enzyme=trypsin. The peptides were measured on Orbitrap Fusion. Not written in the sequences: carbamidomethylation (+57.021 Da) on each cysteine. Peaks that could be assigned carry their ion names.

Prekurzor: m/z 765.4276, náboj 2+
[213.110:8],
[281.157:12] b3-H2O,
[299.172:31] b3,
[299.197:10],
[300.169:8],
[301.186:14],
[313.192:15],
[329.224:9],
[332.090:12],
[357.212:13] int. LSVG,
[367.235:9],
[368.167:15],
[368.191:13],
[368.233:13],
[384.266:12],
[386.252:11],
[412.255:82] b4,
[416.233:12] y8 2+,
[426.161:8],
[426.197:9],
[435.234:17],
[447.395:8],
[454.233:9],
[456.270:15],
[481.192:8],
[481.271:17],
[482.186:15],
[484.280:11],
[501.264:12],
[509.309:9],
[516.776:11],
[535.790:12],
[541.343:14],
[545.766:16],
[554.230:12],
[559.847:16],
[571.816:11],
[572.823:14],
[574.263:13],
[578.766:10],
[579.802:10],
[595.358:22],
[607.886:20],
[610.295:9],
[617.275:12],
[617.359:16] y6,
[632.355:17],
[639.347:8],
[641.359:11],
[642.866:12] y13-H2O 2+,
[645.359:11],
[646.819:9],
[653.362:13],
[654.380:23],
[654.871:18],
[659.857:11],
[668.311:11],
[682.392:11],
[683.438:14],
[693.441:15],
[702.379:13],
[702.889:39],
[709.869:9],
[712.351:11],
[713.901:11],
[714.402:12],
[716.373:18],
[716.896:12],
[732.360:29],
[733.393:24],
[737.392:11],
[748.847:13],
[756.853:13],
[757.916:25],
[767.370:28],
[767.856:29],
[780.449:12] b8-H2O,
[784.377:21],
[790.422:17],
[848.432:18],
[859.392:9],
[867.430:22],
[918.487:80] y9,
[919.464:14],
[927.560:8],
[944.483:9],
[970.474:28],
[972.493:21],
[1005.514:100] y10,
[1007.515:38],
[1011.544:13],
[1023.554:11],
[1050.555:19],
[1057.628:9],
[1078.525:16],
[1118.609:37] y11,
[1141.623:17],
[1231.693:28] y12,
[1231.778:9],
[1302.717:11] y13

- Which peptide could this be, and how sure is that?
  NIALISSVDNLSVGK
Certainty: 99%

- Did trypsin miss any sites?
  No, none.

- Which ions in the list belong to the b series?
  b3 and b4.